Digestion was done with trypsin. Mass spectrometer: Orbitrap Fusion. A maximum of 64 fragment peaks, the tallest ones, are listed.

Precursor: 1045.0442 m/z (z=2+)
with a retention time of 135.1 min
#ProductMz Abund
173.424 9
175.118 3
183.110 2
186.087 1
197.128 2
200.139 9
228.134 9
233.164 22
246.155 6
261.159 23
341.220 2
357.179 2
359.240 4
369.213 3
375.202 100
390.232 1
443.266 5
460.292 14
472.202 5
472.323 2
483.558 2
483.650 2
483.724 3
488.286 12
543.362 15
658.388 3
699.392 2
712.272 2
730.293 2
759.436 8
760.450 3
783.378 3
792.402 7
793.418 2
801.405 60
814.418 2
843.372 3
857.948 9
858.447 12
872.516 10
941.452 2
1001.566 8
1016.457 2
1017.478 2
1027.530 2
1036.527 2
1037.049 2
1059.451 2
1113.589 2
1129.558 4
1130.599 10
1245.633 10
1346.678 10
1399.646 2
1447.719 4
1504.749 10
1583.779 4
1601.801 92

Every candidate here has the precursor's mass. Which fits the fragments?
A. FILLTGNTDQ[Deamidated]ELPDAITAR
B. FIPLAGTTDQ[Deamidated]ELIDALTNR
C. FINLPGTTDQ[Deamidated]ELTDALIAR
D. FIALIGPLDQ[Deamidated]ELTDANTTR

Candidate C.

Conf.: confident, 99%
Ion assignments:
- y1, 175.118
- y2, 246.155
- y3, 359.240
- y4, 472.323
- y5, 543.362
- y6, 658.388
- y7, 759.436
- y8, 872.516
- y9, 1001.566
- y10, 1130.599
- y11, 1245.633
- y12, 1346.678
- y13, 1447.719
- y14, 1504.749
- y15, 1601.801
- y15++, 801.405
- y16++, 857.948
- b2, 261.159
- b3, 375.202
- b4, 488.286
- y10-NH3, 1113.589
- y15-H2O, 1583.779
- y15-H2O++, 792.402
- a2, 233.164
- a4, 460.292
- p-NH3++, 1036.527
- int. IN-CO, 200.139
- int. IN, 228.134
- int. INL, 341.220
- int. PGTT, 357.179
- int. LPGT, 369.213
- int. PGTTD, 472.202
- y16++ M+1, 858.447